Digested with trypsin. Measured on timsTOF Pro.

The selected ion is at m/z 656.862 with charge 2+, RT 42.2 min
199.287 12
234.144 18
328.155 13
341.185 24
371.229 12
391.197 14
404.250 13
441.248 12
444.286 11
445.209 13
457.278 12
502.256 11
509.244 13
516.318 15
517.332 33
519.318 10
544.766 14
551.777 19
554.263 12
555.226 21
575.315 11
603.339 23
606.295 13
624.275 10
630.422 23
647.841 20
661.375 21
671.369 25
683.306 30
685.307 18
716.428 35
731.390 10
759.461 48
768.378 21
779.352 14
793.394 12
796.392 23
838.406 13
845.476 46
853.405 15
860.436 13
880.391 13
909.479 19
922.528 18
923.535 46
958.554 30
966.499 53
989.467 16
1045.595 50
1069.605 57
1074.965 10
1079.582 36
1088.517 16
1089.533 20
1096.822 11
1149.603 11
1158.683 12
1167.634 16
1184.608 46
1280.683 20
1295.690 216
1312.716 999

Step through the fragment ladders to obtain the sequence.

The precursor appears at m/z 656.862 with charge 2+; its neutral mass is 1311.709 Da.

From a start of water plus a proton (19.018), the y ions read from the C-terminal end:
y2 234.144: +215.126 = tentatively K + S, order unknown
y4 404.250: +170.106 = tentatively A + V, or G + L/I, order unknown
y5 517.332: +113.082 = L/I
y6 630.422: +113.090 = L/I
y7 759.461: +129.039 = E
y8 922.528: +163.067 = Y
y9 1069.605: +147.077 = F
Between the last y ion and the whole peptide (MH+): 243.11 = tentatively D + K, or G + W, order unknown

b ions, from the N-terminus, starting at a proton (1.007):
b ion 391.197: +390.190 = residues left unassigned
b ion 554.263: +163.066 = Y
b ion 683.306: +129.043 = E
b ion 796.392: +113.086 = L/I
b ion 909.479: +113.087 = L/I
b ion 966.499: +57.020 = G
b ion 1079.582: +113.083 = L/I
From the last b ion up to MH+ less water: 215.12 = tentatively K + S, order unknown

Result: {243.11}FYELLGL{215.126}, incomplete where a mass is shown. Read L as L or I.

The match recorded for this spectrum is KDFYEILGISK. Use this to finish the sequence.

243.11 = KD (calculated 243.122)
215.126 = SK (calculated 215.127)
Peptide mass: 1311.707 Da (calculated).

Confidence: 99%
Matched peaks: 234.144 is y2, 371.229 is y7-H2O++, 391.197 is b3, 404.250 is y4, 517.332 is y5, 554.263 is b4, 630.422 is y6, 683.306 is b5, 759.461 is y7, 779.352 is b6-NH3, 796.392 is b6, 909.479 is b7, 922.528 is y8, 966.499 is b8, 1069.605 is y9, 1079.582 is b9, 1149.603 is b10-NH3, 1184.608 is y10, 1312.716 is precursor